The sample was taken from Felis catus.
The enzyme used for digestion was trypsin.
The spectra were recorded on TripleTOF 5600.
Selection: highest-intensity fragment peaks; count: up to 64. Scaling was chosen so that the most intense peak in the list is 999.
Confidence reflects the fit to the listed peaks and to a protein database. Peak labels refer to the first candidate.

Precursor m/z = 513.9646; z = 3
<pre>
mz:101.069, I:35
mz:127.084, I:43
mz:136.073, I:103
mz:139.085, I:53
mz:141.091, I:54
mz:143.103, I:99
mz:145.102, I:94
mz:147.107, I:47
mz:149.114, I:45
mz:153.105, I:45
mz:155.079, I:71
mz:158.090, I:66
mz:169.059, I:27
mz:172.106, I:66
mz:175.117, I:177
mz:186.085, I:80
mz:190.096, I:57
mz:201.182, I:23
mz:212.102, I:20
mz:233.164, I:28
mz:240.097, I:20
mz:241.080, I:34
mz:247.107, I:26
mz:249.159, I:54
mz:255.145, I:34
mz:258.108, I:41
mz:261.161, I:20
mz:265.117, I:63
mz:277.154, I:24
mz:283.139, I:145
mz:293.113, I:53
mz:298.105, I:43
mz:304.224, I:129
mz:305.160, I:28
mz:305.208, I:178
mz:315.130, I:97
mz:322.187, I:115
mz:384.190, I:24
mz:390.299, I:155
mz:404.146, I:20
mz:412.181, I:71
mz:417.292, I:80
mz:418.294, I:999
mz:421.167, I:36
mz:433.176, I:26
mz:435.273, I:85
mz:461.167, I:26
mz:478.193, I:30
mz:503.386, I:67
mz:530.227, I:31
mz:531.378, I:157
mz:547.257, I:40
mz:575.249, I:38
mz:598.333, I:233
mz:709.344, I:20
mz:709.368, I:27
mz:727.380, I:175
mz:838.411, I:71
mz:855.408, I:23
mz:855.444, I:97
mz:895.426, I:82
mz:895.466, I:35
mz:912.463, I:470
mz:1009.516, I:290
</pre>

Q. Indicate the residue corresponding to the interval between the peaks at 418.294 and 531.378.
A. The gap amounts to 113.084; the matching residue is leucine or isoleucine (L/I) at residue mass 113.084.

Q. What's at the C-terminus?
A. It is arginine (R).

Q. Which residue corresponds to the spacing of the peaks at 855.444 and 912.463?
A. The gap equals 57.019 and corresponds to glycine (G), which has a residue mass of 57.021.

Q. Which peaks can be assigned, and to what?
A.
y1 +R	175.117
y2 +F	322.187
y3 +I	435.273
y4 +Y	598.333
y5 +E	727.380
y6 +Q	855.444
y7 +G	912.463
y8 +P	1009.516
b1 +(+304.21)-L	418.294
b2 +I	531.378
y1-NH3	158.090
y2-NH3	305.160
y5-H2O	709.368
y6-NH3	838.411
y7-NH3	895.426
a1	390.299
a2	503.386
internal IF-CO	233.164
internal QE-H2O	240.097
internal YI-CO	249.159
internal QE	258.108
internal IF	261.161
internal EY-CO	265.117
internal YI	277.154
internal PGQ	283.139
internal EY	293.113
internal GQE	315.130
internal PGQE	412.181
internal GQEY	478.193
internal PGQEY	575.249
immonium Y	136.073

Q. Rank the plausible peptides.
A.
1. (+304.21)-LIPGQEYIFR, near certain, 99%

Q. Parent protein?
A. Titin (TTN, A0ABI8A553), residues 21199 to 21208.